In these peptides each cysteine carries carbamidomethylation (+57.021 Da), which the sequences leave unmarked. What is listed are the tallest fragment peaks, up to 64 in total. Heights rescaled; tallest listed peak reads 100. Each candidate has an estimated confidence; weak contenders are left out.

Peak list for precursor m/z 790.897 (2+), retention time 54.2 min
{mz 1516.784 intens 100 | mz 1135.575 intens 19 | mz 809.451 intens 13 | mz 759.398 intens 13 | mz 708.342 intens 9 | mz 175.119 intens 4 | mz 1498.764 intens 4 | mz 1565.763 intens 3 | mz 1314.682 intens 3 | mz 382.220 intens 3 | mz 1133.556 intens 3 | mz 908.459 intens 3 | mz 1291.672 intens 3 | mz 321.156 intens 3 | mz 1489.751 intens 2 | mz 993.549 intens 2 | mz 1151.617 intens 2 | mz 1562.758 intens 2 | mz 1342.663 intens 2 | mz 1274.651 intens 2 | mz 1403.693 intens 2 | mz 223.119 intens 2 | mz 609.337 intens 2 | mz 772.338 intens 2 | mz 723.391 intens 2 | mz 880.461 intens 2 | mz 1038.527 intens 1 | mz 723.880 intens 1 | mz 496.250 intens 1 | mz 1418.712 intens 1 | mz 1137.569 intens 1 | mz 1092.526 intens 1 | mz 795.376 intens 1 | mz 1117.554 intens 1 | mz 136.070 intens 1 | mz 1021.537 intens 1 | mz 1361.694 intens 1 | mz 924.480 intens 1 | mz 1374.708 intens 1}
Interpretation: AAM[+15.9949]RPNDSIISAYR [very high]
Formula: C66H109N21O22S | Theoretical neutral mass: 1579.7777 Da | Intensity explained: 32% | Measured neutral mass: 1579.779 Da | Residues whose order the peaks leave open: A1-M3, S8-I9, S11-Y13
Peak labels:
175.12 y1
321.16 y2-NH3
382.22 b4-CH4SO
496.25 y4
609.34 y5
708.34 b7-CH4SO
772.34 b7
795.38 b8-CH4SO
809.45 y7
908.46 b9-CH4SO
924.48 y8
1021.54 b10-CH4SO
1038.53 y9
1117.55 y10-H2O
1135.58 y10
1274.65 y11-NH3
1291.67 y11
1374.71 y12-CH4SO

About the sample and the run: Sample details: organism: Cuerna striata; material: spermatostyles (pooled from several males); extract: SDS-PAGE gel slice, in-gel tryptic digest; fraction: gel slice 2. The peptides come from proteins digested with trypsin. Instrument for these spectra: Orbitrap Fusion Lumos.